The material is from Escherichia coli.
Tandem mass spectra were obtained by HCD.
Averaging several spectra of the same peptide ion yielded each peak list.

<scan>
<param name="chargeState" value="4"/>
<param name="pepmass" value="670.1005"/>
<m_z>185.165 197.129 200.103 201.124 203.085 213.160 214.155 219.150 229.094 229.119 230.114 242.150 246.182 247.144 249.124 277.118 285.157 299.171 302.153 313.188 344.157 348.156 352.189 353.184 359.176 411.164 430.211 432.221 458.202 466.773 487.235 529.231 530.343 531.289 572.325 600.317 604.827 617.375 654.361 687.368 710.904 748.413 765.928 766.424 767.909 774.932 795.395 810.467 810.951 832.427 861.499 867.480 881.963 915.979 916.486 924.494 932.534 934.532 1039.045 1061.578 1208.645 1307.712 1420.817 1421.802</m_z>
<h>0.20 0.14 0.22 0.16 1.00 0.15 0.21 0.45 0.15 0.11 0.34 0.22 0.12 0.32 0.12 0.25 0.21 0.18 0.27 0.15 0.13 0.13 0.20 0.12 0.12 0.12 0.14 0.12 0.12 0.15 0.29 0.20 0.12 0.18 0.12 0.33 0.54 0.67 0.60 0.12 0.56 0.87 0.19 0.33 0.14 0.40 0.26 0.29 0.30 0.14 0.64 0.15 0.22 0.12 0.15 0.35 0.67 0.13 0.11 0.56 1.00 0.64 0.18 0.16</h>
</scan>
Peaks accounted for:
185.165  int. IV-CO
200.103  int. AQ
203.085  b2
213.160  int. IV
214.155  int. QI-CO
219.150  int. VF-CO
230.114  int. TQ
242.150  int. QI
247.144  int. VF
249.124  int. FE-CO
277.118  int. FE
285.157  int. VQG
299.171  int. QGI
302.153  b3
313.188  int. AQI
348.156  int. FEA
359.176  int. MVQ
430.211  b4
466.773  y8(2+)
487.235  b5
530.343  y4
531.289  y9(2+)
572.325  a6
600.317  b6
604.827  y10(2+)
617.375  y5
654.361  y11(2+)
710.904  y12(2+)
748.413  y6
765.928  y13-H2O(2+)
766.424  y13-NH3(2+)
774.932  y13(2+)
861.499  y7
867.480  y15(2+)
915.979  y16-H2O(2+)
916.486  y16-H2O(2+) 13C
932.534  y8
1061.578  y9
1208.645  y10
1307.712  y11
First choice: AMVQGITQN(deam)NAQIVFEALMSNLRK
Reliability: 85%
Alternatives: AMVQGITQNN(deam)AQIVFEALMSNLRK (confidence 10%)
Modified residues: deamidation on N9; Monoisotopic mass: 2676.3727 Da; Bonds covered: 16 of 23; Protein match: Periplasmic chaperone PpiD (ppiD, P0ADY1); Organism: Escherichia coli; Residues the ladder does not order: A1-M2, T7-N9, N10-A11, N21-K24